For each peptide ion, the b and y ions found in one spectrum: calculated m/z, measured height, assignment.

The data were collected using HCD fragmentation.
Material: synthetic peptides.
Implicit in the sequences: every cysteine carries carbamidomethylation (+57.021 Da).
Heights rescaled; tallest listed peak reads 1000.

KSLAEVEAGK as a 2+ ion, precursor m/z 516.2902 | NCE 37
147.1128;364 y1,
204.1343;668 y2,
216.1343;178 b2,
265.1526;2 b5^2,
275.1714;1000 y3,
314.6869;5 b6^2,
329.2183;68 b3,
379.2082;8 b7^2,
400.2554;56 b4,
404.2140;521 y4,
452.2427;4 y9^2,
503.2824;385 y5,
529.2980;99 b5,
628.3665;92 b6,
632.3250;238 y6,
703.3621;461 y7,
757.4091;87 b7,
816.4462;327 y8,
828.4462;25 b8,
885.4677;86 b9,
903.4782;591 y9

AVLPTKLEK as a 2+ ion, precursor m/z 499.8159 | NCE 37
147.1128;97 y1,
171.1128;1000 b2,
276.1554;67 y2,
284.1969;42 b3,
309.6947;8 y5^2,
358.2211;502 y6^2,
381.2496;1 b4,
389.2395;193 y3,
414.7631;73 y7^2,
517.3344;138 y4,
618.3821;166 y5,
715.4349;669 y6,
723.4763;4 b7,
828.5189;126 y7,
852.5189;3 b8,
927.5873;3 y8

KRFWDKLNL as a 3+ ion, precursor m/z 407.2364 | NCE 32
132.1019;973 y1,
246.1448;163 y2,
285.2033;88 b2,
367.1927;155 b5^2,
431.2401;346 b6^2,
487.7822;353 b7^2,
544.8036;105 b8^2,
546.3035;112 y8^2,
602.3508;155 y5,
618.3511;156 b4,
733.3780;1000 b5,
861.4730;168 b6

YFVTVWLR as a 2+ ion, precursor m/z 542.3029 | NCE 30
175.1190;62 y1,
287.1790;2 y4^2,
288.2030;29 y2,
311.1390;448 b2,
410.2074;36 b3,
474.2823;150 y3,
511.2551;18 b4,
573.3508;163 y4,
610.3235;1 b5,
674.3984;667 y5,
773.4669;1000 y6,
920.5353;168 y7

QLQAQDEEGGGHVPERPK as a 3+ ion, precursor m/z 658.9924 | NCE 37
147.1128;68 y1,
242.1499;98 b2,
244.1656;51 y2,
370.2085;33 b3,
400.2667;28 y3,
517.2805;64 y10^2,
581.8018;31 y11^2,
626.3621;1000 y5,
646.3231;66 y12^2,
703.8366;92 y13^2,
725.4304;195 y6,
767.8658;40 y14^2,
803.3844;105 y15^2,
862.4894;33 y7,
919.5108;33 y8,
976.5323;45 y9,
1033.5537;110 y10,
1162.5963;71 y11,
1291.6389;26 y12

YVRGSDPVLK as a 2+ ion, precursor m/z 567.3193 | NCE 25
147.1128;123 y1,
260.1969;178 y2,
263.1390;10 b2,
388.1903;53 b7^2,
419.2401;8 b3,
436.2534;4 y8^2,
437.7245;39 b8^2,
456.3181;824 y4,
494.2665;26 b9^2,
678.3206;1000 b6,
715.3985;11 y7,
775.3734;34 b7,
874.4418;256 b8,
987.5258;172 b9

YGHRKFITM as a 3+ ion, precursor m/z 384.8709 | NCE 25
150.0583;873 y1,
221.0921;60 b2,
251.1060;214 y2,
257.6297;11 b4^2,
320.1804;192 y5^2,
321.6772;18 b5^2,
358.1510;48 b3,
395.2114;201 b6^2,
398.2309;38 y6^2,
451.7534;374 b7^2,
466.7604;149 y7^2,
495.2711;722 y8^2,
502.2773;1000 b8^2,
514.2521;25 b4,
642.3470;35 b5,
789.4155;69 b6,
902.4995;14 b7

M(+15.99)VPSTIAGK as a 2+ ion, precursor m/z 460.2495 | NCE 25
147.1128;31 y1,
204.1343;16 y2,
247.1111;238 b2,
275.1714;35 y3,
337.1976;152 y7^2,
388.2554;7 y4,
431.1959;23 b4,
489.3031;15 y5,
576.3351;24 y6,
645.3276;6 b6,
673.3879;1000 y7,
772.4564;6 y8,
773.3862;5 b8